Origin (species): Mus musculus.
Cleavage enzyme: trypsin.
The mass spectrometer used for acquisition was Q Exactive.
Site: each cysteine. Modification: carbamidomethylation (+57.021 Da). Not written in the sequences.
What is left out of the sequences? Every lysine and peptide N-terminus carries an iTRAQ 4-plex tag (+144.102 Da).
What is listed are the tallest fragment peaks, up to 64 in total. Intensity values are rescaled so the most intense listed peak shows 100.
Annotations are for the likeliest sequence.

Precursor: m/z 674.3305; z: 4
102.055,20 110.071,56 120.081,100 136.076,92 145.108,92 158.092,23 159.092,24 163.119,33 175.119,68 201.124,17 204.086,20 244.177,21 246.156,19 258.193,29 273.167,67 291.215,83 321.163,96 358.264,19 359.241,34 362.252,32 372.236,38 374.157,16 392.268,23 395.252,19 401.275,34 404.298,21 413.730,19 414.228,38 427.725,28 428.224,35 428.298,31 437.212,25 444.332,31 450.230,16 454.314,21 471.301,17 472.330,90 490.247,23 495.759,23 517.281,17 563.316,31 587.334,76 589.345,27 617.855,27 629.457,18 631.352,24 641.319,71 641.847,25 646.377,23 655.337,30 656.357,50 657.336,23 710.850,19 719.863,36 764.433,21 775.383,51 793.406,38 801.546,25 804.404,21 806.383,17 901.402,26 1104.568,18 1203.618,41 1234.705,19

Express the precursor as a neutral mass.
(m/z − 1.00728) × 4 = 2693.293 Da.

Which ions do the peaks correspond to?
175.119 [y1] | 450.230 [y4] | 563.316 [y5] | 793.406 [y7] | 655.337 [y10 2+] | 719.863 [y11 2+] | 258.193 [b1] | 395.252 [b2] | 641.319 [b4] | 321.163 [b4 2+] | 901.402 [b6] | 158.092 [y1-NH3] | 710.850 [y11-H2O 2+] | 102.055 [imm(E)] | 110.071 [imm(H)] | 145.108 [whole tag]

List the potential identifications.
LHMDMENLQEEKDTEISSTR
Match confidence: confident